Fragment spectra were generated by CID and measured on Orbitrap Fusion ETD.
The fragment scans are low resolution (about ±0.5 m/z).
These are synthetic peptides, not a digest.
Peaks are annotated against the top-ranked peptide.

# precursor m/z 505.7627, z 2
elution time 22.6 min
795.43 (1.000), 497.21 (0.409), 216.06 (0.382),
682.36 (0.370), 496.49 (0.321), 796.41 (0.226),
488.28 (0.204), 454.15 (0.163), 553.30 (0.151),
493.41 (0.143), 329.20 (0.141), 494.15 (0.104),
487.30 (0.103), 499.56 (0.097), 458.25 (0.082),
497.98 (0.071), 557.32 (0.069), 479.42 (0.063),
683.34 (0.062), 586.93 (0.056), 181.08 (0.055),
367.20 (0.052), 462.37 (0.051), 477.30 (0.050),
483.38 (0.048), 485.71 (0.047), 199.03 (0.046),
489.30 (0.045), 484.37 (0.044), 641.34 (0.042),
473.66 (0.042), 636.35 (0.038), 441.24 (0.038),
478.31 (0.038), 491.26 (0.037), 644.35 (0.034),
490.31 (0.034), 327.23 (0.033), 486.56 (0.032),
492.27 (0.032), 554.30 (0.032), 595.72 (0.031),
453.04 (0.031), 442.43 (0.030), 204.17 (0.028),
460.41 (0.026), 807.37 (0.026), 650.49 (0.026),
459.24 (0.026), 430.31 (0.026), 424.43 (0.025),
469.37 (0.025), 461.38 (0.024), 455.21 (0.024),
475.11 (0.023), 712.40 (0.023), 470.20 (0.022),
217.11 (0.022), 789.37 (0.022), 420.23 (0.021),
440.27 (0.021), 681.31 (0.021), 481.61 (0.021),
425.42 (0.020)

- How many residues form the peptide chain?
  Residues: 9.

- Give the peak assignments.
  204.17 -> y2; 367.20 -> y3; 454.15 -> y4; 553.30 -> y5; 682.36 -> y6; 795.43 -> y7; 216.06 -> b2; 329.20 -> b3; 458.25 -> b4; 557.32 -> b5; 644.35 -> b6; 807.37 -> b7; 199.03 -> b2-NH3; 440.27 -> b4-H2O; 441.24 -> b4-NH3; 789.37 -> b7-H2O; 497.21 -> p-H2O 2+; 455.21 -> y4 iso1; 459.24 -> b4 iso1; 554.30 -> y5 iso1; 683.34 -> y6 iso1; 796.41 -> y7 iso1

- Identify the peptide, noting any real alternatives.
  SQLEVSYGK 99%

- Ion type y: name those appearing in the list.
  y2, y3, y4, y5, y6 and y7.

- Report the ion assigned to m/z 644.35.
  The peak at m/z 644.35 is the ion b6, which here means the first 6 residues (SQLEVS), charge 1+.

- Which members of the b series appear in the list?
  b2, b3, b4, b5, b6 and b7.

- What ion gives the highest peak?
  Identity of m/z 795.43: y7 - the last 7 residues (LEVSYGK), charge 1+.